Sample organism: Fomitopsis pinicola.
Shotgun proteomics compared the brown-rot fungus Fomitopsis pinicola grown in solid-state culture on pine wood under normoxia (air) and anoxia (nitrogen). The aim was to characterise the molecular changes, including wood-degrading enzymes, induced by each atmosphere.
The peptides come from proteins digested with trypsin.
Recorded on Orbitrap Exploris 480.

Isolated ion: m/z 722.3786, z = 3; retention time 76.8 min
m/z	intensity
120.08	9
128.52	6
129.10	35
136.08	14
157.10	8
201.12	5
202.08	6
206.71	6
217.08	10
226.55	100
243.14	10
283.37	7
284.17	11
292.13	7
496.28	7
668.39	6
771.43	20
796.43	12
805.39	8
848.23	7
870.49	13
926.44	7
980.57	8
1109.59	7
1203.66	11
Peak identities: a2 at 129.10 | b2 at 157.10 | y2 at 284.17 | y7 at 796.43 | y9 at 980.57 | y10 at 1109.59
Potential peptides:
1. GVLSNLTDQQEAIEAAIQHK (fairly high)
Molecular formula: C92H153N27O33
Calculated monoisotopic mass: 2164.1124 Da
Error: +0.7 ppm
Intensity explained: 24%
Protein match: Uncharacterized protein (FOMPIDRAFT_1062644, S8DSH1)
Location: 339-358